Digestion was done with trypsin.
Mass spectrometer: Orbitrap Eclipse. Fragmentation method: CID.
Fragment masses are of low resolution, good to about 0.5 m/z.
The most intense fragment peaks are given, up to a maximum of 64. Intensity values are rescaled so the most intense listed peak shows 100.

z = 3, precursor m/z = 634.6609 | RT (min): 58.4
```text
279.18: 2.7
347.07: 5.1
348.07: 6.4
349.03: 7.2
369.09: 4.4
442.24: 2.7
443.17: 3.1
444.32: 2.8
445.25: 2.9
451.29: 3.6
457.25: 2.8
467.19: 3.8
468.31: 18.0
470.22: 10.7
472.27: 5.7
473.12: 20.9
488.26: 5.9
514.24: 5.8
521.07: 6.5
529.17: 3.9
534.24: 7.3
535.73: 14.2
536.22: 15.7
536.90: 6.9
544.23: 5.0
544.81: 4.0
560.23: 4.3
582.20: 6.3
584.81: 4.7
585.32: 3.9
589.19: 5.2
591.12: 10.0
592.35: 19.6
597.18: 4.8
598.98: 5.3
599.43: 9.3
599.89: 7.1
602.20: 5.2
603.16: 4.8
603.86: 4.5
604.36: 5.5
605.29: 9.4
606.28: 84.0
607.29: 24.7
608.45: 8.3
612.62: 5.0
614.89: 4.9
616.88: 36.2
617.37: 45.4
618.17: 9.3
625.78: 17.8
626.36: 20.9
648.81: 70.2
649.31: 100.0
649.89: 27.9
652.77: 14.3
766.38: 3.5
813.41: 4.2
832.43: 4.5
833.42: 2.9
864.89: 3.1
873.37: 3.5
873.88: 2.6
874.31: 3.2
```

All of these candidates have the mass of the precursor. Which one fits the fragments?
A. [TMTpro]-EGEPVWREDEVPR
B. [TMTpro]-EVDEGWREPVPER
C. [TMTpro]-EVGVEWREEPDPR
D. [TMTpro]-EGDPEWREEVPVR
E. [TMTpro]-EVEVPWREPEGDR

Selected: D, [TMTpro]-EGDPEWREEVPVR. Matched b and y ions per candidate: 4 for A, 5 for B, 2 for C, 11 for D and 2 for E.

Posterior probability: 99%
Assigned peaks: 470.22 [y(4)] | 599.43 [y(5)] | 536.22 [y(8)²⁺] | 649.31 [y(10)²⁺] | 606.28 [b(3)] | 832.43 [b(5)] | 652.77 [b(8)²⁺] | 473.12 [b(2)-H2O] | 607.29 [b(3) isotope] | 833.42 [b(5) isotope]